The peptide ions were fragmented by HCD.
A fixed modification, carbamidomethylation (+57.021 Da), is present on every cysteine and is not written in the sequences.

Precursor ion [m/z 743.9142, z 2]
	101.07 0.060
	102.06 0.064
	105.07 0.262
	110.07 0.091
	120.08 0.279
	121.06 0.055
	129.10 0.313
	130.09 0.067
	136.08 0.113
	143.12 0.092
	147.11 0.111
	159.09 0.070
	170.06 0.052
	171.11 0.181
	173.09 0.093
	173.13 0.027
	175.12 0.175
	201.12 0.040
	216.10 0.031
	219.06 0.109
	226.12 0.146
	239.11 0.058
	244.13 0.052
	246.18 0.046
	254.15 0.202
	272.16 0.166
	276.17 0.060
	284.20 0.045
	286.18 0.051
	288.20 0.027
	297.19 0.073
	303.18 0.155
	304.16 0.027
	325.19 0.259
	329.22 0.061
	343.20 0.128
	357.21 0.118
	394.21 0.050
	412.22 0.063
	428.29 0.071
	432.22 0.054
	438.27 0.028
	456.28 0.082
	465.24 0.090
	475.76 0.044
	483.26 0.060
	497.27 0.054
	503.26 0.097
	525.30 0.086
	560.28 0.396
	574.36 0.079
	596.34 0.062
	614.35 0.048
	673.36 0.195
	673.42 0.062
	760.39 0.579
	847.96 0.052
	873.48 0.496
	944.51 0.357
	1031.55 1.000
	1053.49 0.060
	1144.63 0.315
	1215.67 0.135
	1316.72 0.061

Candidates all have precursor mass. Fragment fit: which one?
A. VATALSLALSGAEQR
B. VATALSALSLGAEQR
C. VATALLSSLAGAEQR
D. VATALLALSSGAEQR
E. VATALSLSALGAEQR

B, which is VATALSALSLGAEQR.

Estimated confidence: near certain, 99%
Matched peaks:
- 101.07: immonium Q
- 102.06: immonium E
- 143.12: a2
- 171.11: b2
- 173.09: int(AT)
- 173.13: int(LS-CO)
- 175.12: y1
- 201.12: int(LS)
- 226.12: int(ATA-H2O)
- 244.13: int(ATA)
- 254.15: b3-H2O
- 272.16: b3
- 286.18: int(TAL)
- 303.18: y2
- 325.19: b4-H2O
- 343.20: b4
- 357.21: int(ATAL)
- 428.29: a5
- 432.22: y3
- 438.27: b5-H2O
- 456.28: b5
- 503.26: y4
- 525.30: b6-H2O
- 560.28: y5
- 596.34: b7-H2O
- 614.35: b7
- 673.36: y6
- 760.39: y7
- 873.48: y8
- 944.51: y9
- 1031.55: y10
- 1144.63: y11
- 1215.67: y12
- 1316.72: y13